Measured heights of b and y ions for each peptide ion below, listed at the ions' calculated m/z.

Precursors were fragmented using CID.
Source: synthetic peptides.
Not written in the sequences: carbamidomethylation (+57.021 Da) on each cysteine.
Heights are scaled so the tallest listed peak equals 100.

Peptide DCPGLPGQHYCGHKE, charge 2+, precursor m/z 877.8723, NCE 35
276.065	4	b2
276.155	4	y2
373.118	1	b3
413.214	3	y3
430.139	8	b4
470.236	3	y4
543.223	15	b5
563.243	2	b10^2
606.764	18	y10^2
630.266	7	y5
640.276	1	b6
643.258	6	b11^2
663.306	3	y11^2
671.769	3	b12^2
691.817	11	y12^2
697.297	3	b7
740.298	100	b13^2
740.344	100	y13^2
793.330	9	y6
804.346	29	b14^2
820.359	79	y14^2
825.356	13	b8
930.389	8	y7
962.415	5	b9
1058.447	1	y8
1115.469	3	y9
1125.478	6	b10
1212.521	90	y10
1285.509	3	b11
1325.606	1	y11
1342.530	1	b12
1382.627	4	y12
1479.589	7	b13
1479.680	7	y13
1639.710	1	y14

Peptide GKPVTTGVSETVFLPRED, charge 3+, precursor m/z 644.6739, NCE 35
186.124	3	b2
210.098	1	y3^2
242.150	1	b5^2
258.624	1	y4^2
263.087	1	y2
283.176	19	b3
315.166	3	y5^2
321.184	1	b7^2
382.245	3	b4
388.701	8	y6^2
414.235	1	b9^2
419.188	1	y3
438.235	3	y7^2
478.756	1	b10^2
483.293	2	b5
488.759	2	y8^2
516.241	72	y4
529.280	6	b11^2
553.280	2	y9^2
578.814	20	b12^2
584.340	3	b6
596.796	1	y10^2
629.325	23	y5
646.330	1	y11^2
652.348	4	b13^2
708.890	35	b14^2
725.365	2	y13^2
740.430	5	b8
757.417	22	b15^2
775.888	4	y14^2
776.394	100	y6
825.423	2	y15^2
827.462	1	b9
835.467	6	b16^2
873.949	4	y16^2
875.462	6	y7
899.989	7	b17^2
956.505	2	b10
976.510	31	y8
1057.552	3	b11
1105.552	1	y9
1156.621	4	b12
1192.584	1	y10
1291.653	1	y11
1303.689	1	b13
1416.773	1	b14
1550.770	1	y14

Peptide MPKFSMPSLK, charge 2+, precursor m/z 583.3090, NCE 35
229.101	4	b2
260.197	8	y2
288.165	7	y5^2
296.152	1	b5^2
331.681	5	y6^2
347.229	2	y3
357.195	7	b3
405.215	4	y7^2
410.198	1	b7^2
444.282	8	y4
469.262	100	y8^2
504.264	21	b4
510.256	2	b9^2
517.789	53	y9^2
591.296	2	b5
662.354	20	y6
722.336	8	b6
809.423	32	y7
819.389	1	b7
906.421	3	b8
937.518	9	y8
1019.505	13	b9
1034.570	6	y9

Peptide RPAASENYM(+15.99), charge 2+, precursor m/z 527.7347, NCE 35
166.053	43	y1
242.137	1	b5^2
254.161	9	b2
325.198	4	b3
329.117	29	y2
363.680	2	b7^2
396.235	17	b4
443.159	8	y3
445.212	23	b8^2
483.267	8	b5
572.202	3	y4
612.310	15	b6
659.234	8	y5
726.353	34	b7
730.271	3	y6
801.308	5	y7
889.416	100	b8
898.361	1	y8

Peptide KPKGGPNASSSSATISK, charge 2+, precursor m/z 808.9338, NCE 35
226.155	1	b2
234.145	3	y2
347.229	6	y3
354.250	4	b3
448.277	7	y4
468.293	5	b5
506.265	1	b11^2
519.314	6	y5
549.781	1	b12^2
575.291	1	y12^2
606.346	9	y6
632.312	5	y14^2
679.389	9	b7
692.365	36	b15^2
693.378	5	y7
696.360	95	y15^2
735.881	26	b16^2
744.886	100	y16^2
750.426	11	b8
780.410	14	y8
837.458	12	b9
867.442	11	y9
924.490	3	b10
938.479	5	y10
1011.522	4	b11
1052.522	2	y11
1098.554	4	b12
1149.575	11	y12
1169.591	14	b13
1206.596	13	y13
1263.618	46	y14
1270.639	14	b14
1383.723	17	b15
1391.713	14	y15
1470.755	3	b16
1488.765	6	y16